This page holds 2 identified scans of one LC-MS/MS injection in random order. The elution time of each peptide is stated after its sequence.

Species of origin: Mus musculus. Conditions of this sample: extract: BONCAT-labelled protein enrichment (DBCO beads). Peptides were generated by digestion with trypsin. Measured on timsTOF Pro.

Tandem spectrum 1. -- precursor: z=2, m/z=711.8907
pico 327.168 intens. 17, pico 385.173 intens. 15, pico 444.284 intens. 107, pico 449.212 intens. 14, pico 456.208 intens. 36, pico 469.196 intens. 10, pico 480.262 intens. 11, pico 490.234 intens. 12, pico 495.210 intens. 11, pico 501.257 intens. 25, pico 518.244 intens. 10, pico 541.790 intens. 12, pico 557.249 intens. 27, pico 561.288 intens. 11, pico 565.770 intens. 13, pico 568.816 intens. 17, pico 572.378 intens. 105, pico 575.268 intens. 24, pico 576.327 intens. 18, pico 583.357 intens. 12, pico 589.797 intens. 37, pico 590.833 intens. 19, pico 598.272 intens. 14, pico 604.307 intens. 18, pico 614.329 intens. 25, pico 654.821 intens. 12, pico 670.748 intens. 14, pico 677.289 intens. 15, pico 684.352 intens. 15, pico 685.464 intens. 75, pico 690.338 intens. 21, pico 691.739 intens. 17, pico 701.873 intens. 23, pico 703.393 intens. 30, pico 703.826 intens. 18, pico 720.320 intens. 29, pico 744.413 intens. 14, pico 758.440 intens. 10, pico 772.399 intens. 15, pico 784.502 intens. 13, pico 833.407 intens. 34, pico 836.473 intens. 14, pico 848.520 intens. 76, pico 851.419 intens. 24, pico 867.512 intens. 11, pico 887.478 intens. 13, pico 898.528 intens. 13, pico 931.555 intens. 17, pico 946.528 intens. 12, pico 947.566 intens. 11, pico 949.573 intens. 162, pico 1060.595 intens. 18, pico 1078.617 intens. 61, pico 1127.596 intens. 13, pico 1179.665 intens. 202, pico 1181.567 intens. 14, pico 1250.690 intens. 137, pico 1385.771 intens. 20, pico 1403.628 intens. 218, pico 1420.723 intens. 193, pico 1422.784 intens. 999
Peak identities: 444.28 y4; 572.38 y5; 685.46 y6; 848.52 y7; 949.57 y8; 1078.62 y9; 1179.67 y10; 1250.69 y11; 575.27 b6; 851.42 b8; 931.56 y8-H2O; 1060.60 y9-H2O; 327.17 b4-H2O; 456.21 b5-H2O; 720.32 b7-H2O; 833.41 b8-H2O; 1422.78 precursor; 495.21 int TETY
Interpretation: ATATETYIKPISK
Confidence in the match: high
Retention time: 13.9 min

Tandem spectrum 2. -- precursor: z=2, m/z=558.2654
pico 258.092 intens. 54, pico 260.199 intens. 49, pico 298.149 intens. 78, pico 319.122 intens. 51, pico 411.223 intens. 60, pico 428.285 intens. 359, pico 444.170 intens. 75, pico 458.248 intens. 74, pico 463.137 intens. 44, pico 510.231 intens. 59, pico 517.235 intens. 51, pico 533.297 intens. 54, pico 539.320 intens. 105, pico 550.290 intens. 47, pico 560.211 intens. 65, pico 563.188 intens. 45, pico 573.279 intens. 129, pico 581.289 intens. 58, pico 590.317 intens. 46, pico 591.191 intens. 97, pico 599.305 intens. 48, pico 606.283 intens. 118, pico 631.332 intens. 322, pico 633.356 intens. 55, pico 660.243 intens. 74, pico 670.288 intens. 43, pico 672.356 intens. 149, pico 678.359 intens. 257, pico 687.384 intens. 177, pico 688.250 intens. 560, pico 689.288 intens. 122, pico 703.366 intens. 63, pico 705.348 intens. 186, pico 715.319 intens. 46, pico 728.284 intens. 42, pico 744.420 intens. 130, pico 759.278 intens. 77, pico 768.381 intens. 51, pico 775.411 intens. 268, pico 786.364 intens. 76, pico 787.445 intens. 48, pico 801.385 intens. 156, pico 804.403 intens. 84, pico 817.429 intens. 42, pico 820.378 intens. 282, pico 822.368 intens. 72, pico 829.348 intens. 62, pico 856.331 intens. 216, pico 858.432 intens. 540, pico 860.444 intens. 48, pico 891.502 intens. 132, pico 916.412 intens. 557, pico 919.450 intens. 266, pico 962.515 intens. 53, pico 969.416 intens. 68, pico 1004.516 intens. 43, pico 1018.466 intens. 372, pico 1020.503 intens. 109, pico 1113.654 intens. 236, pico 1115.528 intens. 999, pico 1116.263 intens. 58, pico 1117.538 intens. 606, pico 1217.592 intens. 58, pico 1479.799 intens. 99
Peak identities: 260.20 y2; 428.29 y4; 672.36 y6; 858.43 y7; 1018.47 y8; 258.09 b2; 444.17 b3; 688.25 b5; 856.33 b7; 969.42 b8; 539.32 y5-H2O; 660.24 a5; 411.22 int EPAI; 591.19 int C[+57.0215]WDE
Interpretation: PC[+57.0215]WDEPAIK
Confidence in the match: high
Retention time: 21.2 min